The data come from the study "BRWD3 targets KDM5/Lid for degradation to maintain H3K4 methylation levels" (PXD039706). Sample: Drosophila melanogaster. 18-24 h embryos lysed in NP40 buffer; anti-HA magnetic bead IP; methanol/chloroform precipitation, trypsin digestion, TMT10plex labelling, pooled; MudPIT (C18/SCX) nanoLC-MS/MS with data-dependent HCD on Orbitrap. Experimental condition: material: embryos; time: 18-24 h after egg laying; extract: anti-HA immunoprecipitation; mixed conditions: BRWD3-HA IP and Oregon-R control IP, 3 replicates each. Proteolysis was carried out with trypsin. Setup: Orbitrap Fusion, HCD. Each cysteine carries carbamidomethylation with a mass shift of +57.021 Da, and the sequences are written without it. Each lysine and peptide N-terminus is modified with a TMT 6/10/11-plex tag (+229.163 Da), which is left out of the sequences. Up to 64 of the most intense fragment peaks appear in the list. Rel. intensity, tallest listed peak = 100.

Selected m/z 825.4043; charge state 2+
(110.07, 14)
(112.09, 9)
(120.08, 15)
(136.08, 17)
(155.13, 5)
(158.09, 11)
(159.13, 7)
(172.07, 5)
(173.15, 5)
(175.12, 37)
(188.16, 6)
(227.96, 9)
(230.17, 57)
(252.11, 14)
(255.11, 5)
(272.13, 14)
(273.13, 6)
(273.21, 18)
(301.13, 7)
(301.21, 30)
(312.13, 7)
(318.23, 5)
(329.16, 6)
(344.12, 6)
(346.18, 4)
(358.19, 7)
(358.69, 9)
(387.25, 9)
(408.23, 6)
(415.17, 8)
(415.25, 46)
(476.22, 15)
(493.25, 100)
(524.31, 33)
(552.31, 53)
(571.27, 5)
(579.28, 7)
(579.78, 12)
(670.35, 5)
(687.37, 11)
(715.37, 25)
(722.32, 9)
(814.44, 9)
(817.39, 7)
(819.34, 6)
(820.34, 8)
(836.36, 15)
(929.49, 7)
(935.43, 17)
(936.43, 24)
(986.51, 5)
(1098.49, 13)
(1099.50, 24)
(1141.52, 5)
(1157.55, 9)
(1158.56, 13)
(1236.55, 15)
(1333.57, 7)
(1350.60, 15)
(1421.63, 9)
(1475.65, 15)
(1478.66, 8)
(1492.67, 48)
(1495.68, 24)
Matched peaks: imm. H (110.07); imm. R-NH3 (112.09); imm. F (120.08); imm. Y (136.08); y1-NH3 (158.09); internal NG (172.07); y1 (175.12); whole tag (230.17); internal NH (252.11); y2-NH3 (272.13); internal HY-CO (273.13); a1 (273.21); internal HY (301.13); b1 (301.21); y3-NH3 (329.16); internal NGGD (344.12); y3 (346.18); a2 (387.25); internal NHY (415.17); b2 (415.25); y4-NH3 (476.22); y4 (493.25); a3 (524.31); b3 (552.31); b9²⁺ (579.28); a4 (687.37); b4 (715.37); y7 (722.32); b5 (814.44); y8-NH3 (819.34); y8 (836.36); y9 (935.43); y10 (1098.49); b9 (1157.55); b9 iso1 (1158.56)
Proposed sequence: ANHYVNGGDFGNR
Conf.: confident
Theoretical neutral mass: 1648.7909 Da
Explained intensity: 68%
Backbone bonds with an ion: 9 of 12
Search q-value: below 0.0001
Neutral mass: 1648.794 Da